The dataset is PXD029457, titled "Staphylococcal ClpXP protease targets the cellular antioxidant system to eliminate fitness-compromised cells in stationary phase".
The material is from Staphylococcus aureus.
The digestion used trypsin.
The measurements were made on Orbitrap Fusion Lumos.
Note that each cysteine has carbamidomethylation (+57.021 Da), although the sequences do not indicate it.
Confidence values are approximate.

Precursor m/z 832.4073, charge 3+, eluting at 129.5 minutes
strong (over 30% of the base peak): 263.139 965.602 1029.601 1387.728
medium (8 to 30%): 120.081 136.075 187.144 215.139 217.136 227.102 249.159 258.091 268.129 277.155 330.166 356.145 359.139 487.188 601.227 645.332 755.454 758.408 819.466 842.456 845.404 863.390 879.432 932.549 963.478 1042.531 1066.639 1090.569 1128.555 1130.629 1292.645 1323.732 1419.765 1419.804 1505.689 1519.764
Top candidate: TLDIGGDKELSYLNLPEEMNPF [highly likely]
Elemental formula: C111H171N25O38S
Intensity explained: 28%
Bond coverage: 5 of 21
Termini: one end was not made by the enzyme
Ion assignments: 120.081 = immonium F, 136.075 = immonium Y, 187.144 = a2, 215.139 = b2, 263.139 = y2, 330.166 = b3, 356.145 = internal PEE, 487.188 = internal PEEM, 601.227 = internal PEEMN, 1292.645 = b12, 1519.764 = b14